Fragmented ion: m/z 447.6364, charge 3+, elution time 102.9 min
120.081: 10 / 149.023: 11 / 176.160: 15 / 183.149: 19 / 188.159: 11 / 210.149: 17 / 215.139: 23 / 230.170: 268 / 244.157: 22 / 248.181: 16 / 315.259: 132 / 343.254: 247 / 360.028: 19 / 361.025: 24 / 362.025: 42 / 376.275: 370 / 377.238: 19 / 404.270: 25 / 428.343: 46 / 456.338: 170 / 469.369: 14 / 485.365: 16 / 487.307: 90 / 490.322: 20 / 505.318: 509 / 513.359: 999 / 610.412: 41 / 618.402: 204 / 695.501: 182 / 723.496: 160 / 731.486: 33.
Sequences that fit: {"[TMT6plex]-LIGPLLEK[TMT6plex]": "99%"}
Modified residues: a TMT 6/10/11-plex tag on the N-terminus and a TMT 6/10/11-plex tag on K8 | Formula: C58[13C]8H115N11[15N]2O15 | Error: +2.2 ppm | Bonds covered: 7 of 7 | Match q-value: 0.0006 | Protein's organism: Drosophila melanogaster | Neutral mass: 1339.887 Da
Peak assignments: 230.170 tag ion, 244.157 y2-H2O++, 315.259 a1, 343.254 b1, 376.275 y1, 428.343 a2, 456.338 b2, 485.365 a3, 487.307 y2-H2O, 505.318 y2, 513.359 b3, 610.412 b4, 618.402 y3, 695.501 a5, 723.496 b5, 731.486 y4

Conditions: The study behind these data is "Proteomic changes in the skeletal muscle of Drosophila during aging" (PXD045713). The material is from Drosophila melanogaster. Experimental condition: run type: fraction series; strain: w1118; material: thorax (skeletal muscle), male; mixed conditions: age 1 week and 8 weeks; fraction: 13. The protein sample was treated with trypsin for digestion. The fragmentation method was HCD, and the measurements were made on Orbitrap Fusion.